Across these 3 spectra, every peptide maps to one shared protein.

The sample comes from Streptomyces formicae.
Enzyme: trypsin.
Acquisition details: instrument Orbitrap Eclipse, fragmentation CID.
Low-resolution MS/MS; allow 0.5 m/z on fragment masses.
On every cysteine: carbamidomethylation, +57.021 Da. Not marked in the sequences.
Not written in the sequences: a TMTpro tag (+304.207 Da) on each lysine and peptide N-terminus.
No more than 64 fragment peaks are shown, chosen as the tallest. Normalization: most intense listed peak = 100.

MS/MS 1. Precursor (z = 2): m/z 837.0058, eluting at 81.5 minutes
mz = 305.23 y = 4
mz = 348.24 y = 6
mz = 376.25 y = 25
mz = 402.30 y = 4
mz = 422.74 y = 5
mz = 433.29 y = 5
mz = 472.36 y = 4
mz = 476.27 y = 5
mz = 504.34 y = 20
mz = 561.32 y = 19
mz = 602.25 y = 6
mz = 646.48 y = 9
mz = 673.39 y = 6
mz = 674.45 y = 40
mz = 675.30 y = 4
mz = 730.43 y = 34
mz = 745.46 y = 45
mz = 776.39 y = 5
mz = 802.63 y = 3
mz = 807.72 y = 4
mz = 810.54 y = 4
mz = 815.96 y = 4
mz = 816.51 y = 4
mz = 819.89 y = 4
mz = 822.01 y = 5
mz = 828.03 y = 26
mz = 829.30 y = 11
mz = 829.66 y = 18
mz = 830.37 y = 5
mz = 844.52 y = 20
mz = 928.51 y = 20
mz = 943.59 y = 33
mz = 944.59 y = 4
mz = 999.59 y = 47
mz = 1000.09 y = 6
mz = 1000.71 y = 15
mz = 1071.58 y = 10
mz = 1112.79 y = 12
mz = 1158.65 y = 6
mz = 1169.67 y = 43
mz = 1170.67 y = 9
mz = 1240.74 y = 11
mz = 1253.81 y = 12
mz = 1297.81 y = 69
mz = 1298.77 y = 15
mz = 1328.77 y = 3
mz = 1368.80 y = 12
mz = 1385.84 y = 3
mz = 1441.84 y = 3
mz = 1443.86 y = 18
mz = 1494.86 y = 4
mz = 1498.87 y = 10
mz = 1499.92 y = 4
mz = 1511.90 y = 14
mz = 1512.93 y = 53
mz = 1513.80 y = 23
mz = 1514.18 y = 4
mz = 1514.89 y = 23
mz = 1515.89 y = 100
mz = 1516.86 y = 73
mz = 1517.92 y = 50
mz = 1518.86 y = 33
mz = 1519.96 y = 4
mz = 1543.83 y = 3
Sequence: AGAGIAVVGASLGGLR, firm
Peak labels: 348.24 (a1), 376.25 (b1), 402.30 (y4), 433.29 (b2), 476.27 (a3), 504.34 (b3), 561.32 (b4), 602.25 (y6), 646.48 (a5), 673.39 (y7), 674.45 (b5), 675.30 (b5 iso1), 730.43 (y8), 745.46 (b6), 816.51 (a7), 828.03 (prec-H2O^2), 829.66 (y9), 844.52 (b7), 928.51 (y10), 943.59 (b8), 944.59 (b8 iso1), 999.59 (y11), 1071.58 (b10), 1112.79 (y12), 1158.65 (b11), 1169.67 (y13), 1170.67 (y13 iso1), 1240.74 (y14), 1253.81 (b12-H2O), 1297.81 (y15), 1298.77 (y15 iso1), 1328.77 (b13), 1368.80 (b14-NH3), 1385.84 (b14), 1498.87 (b15), 1499.92 (b15 iso1)

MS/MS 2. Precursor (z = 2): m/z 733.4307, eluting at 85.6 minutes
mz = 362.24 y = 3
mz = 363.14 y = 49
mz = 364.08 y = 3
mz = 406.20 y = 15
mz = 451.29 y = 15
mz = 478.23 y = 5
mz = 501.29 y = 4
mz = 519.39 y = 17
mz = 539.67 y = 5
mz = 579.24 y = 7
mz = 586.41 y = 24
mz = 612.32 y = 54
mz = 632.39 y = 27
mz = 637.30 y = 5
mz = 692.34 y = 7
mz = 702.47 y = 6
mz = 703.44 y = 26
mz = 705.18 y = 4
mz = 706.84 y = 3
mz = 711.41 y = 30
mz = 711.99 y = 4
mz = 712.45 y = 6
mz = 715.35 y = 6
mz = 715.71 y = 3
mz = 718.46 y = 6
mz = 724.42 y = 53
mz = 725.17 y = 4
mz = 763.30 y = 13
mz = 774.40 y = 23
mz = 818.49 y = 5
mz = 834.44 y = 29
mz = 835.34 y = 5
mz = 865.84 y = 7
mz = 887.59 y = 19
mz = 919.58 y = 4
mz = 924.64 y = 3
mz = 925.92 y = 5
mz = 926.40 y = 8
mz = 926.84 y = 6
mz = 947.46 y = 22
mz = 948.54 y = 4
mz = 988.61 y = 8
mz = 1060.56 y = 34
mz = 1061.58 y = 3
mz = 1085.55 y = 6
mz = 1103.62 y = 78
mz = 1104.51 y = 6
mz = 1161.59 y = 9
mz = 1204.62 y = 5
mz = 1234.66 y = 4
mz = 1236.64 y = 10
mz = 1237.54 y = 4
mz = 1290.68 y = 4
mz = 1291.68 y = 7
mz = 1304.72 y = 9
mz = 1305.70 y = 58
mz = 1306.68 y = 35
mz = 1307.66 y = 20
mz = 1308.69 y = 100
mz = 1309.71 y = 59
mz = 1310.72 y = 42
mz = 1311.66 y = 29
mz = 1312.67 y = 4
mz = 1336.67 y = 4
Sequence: TLLAALTDTSR, firm
Peak labels: 363.14 (y3), 364.08 (y3 iso1), 406.20 (b1), 478.23 (y4), 501.29 (b2-H2O), 519.39 (b2), 579.24 (y5), 632.39 (b3), 692.34 (y6), 703.44 (b4), 724.42 (prec-H2O^2), 763.30 (y7), 774.40 (b5), 834.44 (y8), 835.34 (y8 iso1), 887.59 (b6), 947.46 (y9), 948.54 (y9 iso1), 988.61 (b7), 1060.56 (y10), 1061.58 (y10 iso1), 1085.55 (b8-H2O), 1103.62 (b8), 1104.51 (b8 iso1), 1204.62 (b9), 1291.68 (b10)

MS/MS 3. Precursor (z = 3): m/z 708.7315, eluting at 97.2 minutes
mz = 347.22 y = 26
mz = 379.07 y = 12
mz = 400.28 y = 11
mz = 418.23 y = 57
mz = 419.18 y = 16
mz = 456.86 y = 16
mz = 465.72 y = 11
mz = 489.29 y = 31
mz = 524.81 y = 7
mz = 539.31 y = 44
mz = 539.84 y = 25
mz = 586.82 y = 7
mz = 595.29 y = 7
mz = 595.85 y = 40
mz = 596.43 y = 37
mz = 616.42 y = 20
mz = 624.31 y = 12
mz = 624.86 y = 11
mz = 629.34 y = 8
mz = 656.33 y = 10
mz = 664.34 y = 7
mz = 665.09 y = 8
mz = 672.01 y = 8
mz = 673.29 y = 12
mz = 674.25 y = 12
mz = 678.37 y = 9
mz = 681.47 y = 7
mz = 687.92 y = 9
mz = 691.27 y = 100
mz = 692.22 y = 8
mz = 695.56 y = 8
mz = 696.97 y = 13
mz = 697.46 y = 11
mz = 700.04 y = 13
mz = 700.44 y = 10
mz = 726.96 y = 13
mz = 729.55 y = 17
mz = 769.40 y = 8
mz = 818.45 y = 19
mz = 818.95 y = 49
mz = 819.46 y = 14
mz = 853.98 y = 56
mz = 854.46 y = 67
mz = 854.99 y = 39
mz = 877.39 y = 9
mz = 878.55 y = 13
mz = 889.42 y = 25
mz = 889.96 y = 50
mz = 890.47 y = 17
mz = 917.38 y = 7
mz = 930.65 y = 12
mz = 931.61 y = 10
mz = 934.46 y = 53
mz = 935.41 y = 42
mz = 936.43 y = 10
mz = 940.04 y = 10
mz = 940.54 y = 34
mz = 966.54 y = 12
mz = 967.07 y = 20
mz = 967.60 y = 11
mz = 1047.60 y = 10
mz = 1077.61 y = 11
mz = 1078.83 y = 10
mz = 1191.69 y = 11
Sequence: VLVIGSGFIGCEVAATAR, firm
Peak labels: 347.22 (y3), 400.28 (y4-H2O), 418.23 (y4), 419.18 (y4 iso1), 489.29 (y5), 539.31 (b8^2), 586.82 (b9-H2O^2), 595.85 (b9^2), 616.42 (b3), 624.31 (b10^2), 695.56 (b11-H2O^2), 729.55 (b4), 769.40 (b12^2), 818.95 (b13^2), 854.46 (b14^2), 877.39 (y8), 889.96 (b15^2), 917.38 (y9-NH3), 930.65 (b7), 934.46 (y9), 940.04 (b16^2), 966.54 (b17-H2O^2), 1047.60 (y10), 1077.61 (b8)

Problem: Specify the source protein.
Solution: Ferredoxin reductase (KY5_2586c, A0A291Q848).

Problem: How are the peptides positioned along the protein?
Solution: AGAGIAVVGASLGGLR (2-17), VLVIGSGFIGCEVAATAR (144-161), TLLAALTDTSR (303-313).

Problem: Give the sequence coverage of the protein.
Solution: A total of 45 of 399 residues (11%).